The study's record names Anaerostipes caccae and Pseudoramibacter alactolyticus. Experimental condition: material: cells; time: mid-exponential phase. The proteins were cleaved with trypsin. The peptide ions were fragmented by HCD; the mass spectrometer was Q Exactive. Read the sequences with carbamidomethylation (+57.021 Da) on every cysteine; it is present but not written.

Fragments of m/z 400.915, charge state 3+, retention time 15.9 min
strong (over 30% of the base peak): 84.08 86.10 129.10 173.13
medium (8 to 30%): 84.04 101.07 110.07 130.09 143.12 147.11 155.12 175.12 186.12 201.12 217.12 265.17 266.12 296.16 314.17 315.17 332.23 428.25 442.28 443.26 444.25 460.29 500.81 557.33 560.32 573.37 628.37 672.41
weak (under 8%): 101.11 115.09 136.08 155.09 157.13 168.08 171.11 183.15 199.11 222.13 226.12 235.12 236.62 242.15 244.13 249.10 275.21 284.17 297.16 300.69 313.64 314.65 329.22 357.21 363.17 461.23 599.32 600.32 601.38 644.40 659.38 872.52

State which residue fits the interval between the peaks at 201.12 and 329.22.
The step is 128.10; lysine (K) has residue mass 128.09 and matches it.

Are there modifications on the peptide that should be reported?
No modifications to list.

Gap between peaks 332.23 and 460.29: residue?
A difference of 128.06 is observed; it matches glutamine (Q), residue mass 128.06.

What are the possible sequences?
TVKDIALQGKK
ID confidence: 99%

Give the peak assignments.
{"Imm-L/I": 86.10, "y1-H2O+": 129.10, "Imm-K-NH3": 84.08, "a2+": 173.13, "Imm-Q": 101.07, "y4-NH3+": 443.26, "Imm-Q-NH3": 84.04, "b2+": 201.12, "y3+": 332.23, "y1+": 147.11, "y4+": 460.29, "b6+": 628.37, "int GK": 186.12, "y8-NH3++": 428.25, "y5+": 573.37, "b4+": 444.25, "b5+": 557.33, "y1-NH3+": 130.09, "y4-H2O+": 442.28, "y9++": 500.81, "y6+": 644.40, "int KD": 244.13, "y8+": 872.52, "b3+": 329.22, "int KDI": 357.21, "Imm-K": 101.11, "y4-NH3++": 222.13, "y2+": 275.21, "int LQ": 242.15}